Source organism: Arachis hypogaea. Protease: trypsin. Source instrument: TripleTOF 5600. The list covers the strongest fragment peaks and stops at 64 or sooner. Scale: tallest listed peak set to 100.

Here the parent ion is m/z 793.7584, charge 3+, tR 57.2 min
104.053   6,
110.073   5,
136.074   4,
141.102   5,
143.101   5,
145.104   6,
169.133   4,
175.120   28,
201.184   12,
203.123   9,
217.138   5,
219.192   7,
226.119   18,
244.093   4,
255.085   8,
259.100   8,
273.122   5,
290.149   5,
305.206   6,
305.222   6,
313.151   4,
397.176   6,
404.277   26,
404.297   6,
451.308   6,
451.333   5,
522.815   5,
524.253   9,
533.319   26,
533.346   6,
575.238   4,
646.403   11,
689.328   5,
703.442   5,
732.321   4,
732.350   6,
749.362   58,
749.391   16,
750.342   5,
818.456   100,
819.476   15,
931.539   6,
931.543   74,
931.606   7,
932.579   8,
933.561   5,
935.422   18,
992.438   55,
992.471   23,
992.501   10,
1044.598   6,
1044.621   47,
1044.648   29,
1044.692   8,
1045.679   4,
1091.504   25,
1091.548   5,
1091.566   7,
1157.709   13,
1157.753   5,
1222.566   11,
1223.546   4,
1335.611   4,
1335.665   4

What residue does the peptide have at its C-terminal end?
Arginine, i.e. R.

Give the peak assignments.
y1: 175.120
y2: 290.149
y4: 524.253
y6: 749.362
y8: 935.422
y9: 992.438
y10: 1091.504
y11: 1222.566
y12: 1335.611
b1: 404.277
b2: 533.319
b3: 646.403
b4: 703.442
b5: 818.456
b6: 931.539
b7: 1044.621
b8: 1157.709
y2-NH3: 273.122
y6-NH3: 732.321
internal PQ: 226.119
internal GGE: 244.093
internal PQS: 313.151
immonium M: 104.053

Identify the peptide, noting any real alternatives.
(itraq8)-VELGDILLMVGGEPQSFDR
How sure: 0.99
Other candidates: n/a